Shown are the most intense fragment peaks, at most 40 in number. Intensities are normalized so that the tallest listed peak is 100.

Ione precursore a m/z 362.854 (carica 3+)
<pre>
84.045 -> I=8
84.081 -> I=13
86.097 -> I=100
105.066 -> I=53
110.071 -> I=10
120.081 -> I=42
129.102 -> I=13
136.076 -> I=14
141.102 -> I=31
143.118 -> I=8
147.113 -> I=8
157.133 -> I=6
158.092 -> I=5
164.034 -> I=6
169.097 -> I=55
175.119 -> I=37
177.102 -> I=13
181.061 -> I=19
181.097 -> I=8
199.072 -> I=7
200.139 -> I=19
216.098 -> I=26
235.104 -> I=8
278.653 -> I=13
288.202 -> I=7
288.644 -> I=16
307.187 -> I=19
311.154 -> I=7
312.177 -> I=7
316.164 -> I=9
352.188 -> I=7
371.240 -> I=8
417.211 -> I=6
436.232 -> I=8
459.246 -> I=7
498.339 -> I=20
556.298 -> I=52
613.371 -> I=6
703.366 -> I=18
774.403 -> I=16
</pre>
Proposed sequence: SQPAFPFHR
Assignment confidence: high
Not ruled out: none close
Theoretical neutral mass: 1085.5407 Da
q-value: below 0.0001
Observed mass: 1085.540 Da
Residues whose order the peaks leave open: S1-Q2
Matched peaks:
175.119 y1 +R
312.177 y2 +H
459.246 y3 +F
556.298 y4 +P
278.653 y4(2+)
703.366 y5 +F
352.188 y5(2+)
774.403 y6 +A
436.232 y7(2+) +P
216.098 b2 +SQ
158.092 y1-17
199.072 b2-17
316.164 int(PAF)
84.045 imm. Q-17
110.071 imm. H
120.081 imm. F

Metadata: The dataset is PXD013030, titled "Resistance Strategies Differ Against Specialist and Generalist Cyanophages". Sample conditions: organism: Synechococcus; treatment: cyanophage infection. The peptides result from digestion with trypsin. Instrument = Q Exactive; fragmentation = HCD.